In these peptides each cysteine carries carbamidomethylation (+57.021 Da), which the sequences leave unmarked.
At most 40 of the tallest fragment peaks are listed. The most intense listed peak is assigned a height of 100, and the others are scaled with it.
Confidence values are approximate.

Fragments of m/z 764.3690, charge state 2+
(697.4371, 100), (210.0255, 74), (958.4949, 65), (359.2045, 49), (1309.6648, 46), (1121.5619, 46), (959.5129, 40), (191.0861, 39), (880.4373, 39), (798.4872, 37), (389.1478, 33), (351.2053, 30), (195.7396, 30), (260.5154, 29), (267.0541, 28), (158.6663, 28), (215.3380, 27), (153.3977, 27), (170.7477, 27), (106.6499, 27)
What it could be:
#1 SMSTYCTPLKPSR [high]
Theoretical neutral mass: 1526.7221 Da | Mass error: +0.9 ppm | Share of listed intensity explained: 43% | Neutral mass: 1526.723 Da
Assigned peaks:
191.09  a(2)+
359.20  y(3)+
389.15  b(4)-H2O+
697.44  y(6)+
798.49  y(7)+
1121.56  y(9)+
1309.66  y(11)+

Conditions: enzyme=trypsin. Acquisition: HCD on Q Exactive.